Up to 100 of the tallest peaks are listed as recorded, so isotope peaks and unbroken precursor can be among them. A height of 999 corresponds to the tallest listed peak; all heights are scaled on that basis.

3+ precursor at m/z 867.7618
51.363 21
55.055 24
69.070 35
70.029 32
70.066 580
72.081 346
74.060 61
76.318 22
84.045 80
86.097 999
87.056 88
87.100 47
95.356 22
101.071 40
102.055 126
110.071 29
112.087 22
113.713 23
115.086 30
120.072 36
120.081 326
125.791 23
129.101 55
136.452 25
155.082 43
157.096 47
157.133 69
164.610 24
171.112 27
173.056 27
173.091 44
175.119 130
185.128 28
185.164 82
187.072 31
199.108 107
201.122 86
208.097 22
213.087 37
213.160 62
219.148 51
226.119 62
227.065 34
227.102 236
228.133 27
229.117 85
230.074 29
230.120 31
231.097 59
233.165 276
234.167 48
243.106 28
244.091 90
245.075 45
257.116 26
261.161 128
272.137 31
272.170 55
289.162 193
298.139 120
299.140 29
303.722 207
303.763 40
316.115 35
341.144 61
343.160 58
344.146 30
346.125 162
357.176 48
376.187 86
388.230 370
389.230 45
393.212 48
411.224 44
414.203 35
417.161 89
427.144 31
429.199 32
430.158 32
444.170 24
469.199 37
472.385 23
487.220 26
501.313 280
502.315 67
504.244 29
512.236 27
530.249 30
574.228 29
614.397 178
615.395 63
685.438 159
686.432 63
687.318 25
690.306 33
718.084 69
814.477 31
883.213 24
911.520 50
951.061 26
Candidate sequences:
  FLDQGEEIATEDIDNPEALIVNR: 0.99
Elemental formula: C112H177N29O42; Share of listed intensity explained: 81%; Bonds covered: 11 of 22; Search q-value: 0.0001; Source protein: Contains 4VR domain (FTRO_0013440, A0A3F3H134); Position in protein: 162-184; Protein's organism: Fructobacillus tropaeoli; Observed mass: 2600.264 Da
Marked peaks: 175.12 is y1, 289.16 is y2, 388.23 is y3, 501.31 is y4, 614.40 is y5, 685.44 is y6, 814.48 is y7, 261.16 is b2, 376.19 is b3, 504.24 is b4, 690.31 is b6, 272.14 is y2-NH3, 487.22 is b4-NH3, 233.17 is a2, 155.08 is internal AT-H2O, 157.13 is internal IA-CO, 173.09 is internal AT, 185.13 is internal IA, 185.16 is internal IV-CO, 187.07 is internal GE, 199.11 is internal PE-CO, 201.12 is internal LD-CO, 213.09 is internal TE-H2O, 213.16 is internal IV, 227.07 is internal ED-H2O, 227.10 is internal PE, 229.12 is internal LD, 231.10 is internal TE, 244.09 is internal DQ, 245.08 is internal ED, 298.14 is internal PEA, 316.12 is internal GEE, 341.14 is internal NPE, 343.16 is internal IDN, 344.15 is internal DID, 346.13 is internal TED, 357.18 is internal LDQ, 411.22 is internal PEAL, 417.16 is internal ATED, 429.20 is internal GEEI, 430.16 is internal DQGE, 444.17 is internal QGEE, 70.07 is P immonium, 72.08 is V immonium, 74.06 is T immonium, 84.05 is E-H2O immonium, 86.10 is L/I immonium, 87.06 is N immonium, 101.07 is Q immonium, 102.06 is E immonium, 112.09 is R-NH3 immonium, 120.08 is F immonium, 87.10 is L/I immonium M+1, 230.12 is internal LD M+1, 234.17 is a2 M+1, 299.14 is internal PEA M+1, 389.23 is y3 M+1, 502.32 is y4 M+1, 615.40 is y5 M+1

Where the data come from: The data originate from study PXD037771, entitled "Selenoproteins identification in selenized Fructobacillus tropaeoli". Biological source: Fructobacillus tropaeoli. Sample details: strain: CRL 2034; material: cell-free extract; medium: MRSf; time: 24 h growth; extract: size-exclusion chromatography selenium peak fraction, trypsin digest. Proteolysis was carried out with trypsin. Peptides were fragmented with HCD and the spectra were recorded on Q Exactive HF.